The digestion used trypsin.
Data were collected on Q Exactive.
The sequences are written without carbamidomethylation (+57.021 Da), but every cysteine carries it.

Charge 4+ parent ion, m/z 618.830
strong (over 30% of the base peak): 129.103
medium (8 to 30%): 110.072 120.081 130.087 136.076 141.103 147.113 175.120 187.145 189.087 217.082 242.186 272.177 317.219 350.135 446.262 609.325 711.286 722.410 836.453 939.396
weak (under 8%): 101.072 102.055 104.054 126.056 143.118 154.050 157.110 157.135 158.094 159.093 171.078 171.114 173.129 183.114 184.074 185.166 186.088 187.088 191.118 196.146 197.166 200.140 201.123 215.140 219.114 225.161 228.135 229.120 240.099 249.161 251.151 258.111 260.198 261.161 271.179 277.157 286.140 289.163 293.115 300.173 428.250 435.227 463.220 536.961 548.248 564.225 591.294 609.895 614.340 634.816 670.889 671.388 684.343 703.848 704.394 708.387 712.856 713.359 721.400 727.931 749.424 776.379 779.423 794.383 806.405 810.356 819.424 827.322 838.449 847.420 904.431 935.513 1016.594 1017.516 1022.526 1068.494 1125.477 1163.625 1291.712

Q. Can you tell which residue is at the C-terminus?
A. Lysine [K].

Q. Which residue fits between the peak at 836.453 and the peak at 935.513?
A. A gap of 99.060 fits valine (V), residue mass 99.068.

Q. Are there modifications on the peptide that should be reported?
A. No reportable modification.

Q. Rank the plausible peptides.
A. LKSEEQSEHLKDLVNLYEGLK - 99%

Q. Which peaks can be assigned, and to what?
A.
ion	m/z
y_1	147.113
y_2	260.198
y_3	317.219
y_4	446.262
y_5	609.325
y_6	722.410
y_7	836.453
y_8	935.513
y_10	1163.625
b_2	242.186
b_9	1068.494
b_10^2	591.294
b_12^2	712.856
y_1-18	129.103
y_1-17	130.087
y_4-18	428.250
y_6-18	704.394
y_7-17	819.424
b_2-17	225.161
b_12-18^2	703.848
int. YEG	350.135
int. LYEG	463.220
immonium Q	101.072
immonium E	102.055
immonium H	110.072
immonium Y	136.076
b_12^2+i	713.359

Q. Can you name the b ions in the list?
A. b2, b9, b10 and b12.

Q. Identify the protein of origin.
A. GrpE protein homolog, mitochondrial (grpe, Q9P5U4), residues 146 to 166.